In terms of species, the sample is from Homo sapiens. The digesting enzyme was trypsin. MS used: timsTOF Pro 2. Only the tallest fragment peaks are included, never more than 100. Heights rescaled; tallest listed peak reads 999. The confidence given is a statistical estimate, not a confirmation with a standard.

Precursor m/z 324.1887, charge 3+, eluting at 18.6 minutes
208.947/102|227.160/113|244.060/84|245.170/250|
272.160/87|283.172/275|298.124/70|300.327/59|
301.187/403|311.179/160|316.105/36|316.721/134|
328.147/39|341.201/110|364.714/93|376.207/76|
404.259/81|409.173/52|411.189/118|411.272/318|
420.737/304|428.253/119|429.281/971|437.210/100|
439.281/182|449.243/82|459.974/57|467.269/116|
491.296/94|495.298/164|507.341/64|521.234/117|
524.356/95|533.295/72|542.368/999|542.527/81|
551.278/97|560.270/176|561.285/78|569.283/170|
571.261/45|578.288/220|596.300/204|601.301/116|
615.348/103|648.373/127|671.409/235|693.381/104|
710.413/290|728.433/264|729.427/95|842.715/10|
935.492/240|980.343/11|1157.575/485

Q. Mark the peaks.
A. a3 272.160, y3 301.187, y7 2+ 364.714, b4-H2O 411.189, y4-H2O 411.272, int(GELK) 428.253, y4 429.281, y5 542.368, y6 671.409, y7-H2O 710.413, y7 728.433

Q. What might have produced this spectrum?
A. LEGELKGPK
Match probability: 0.99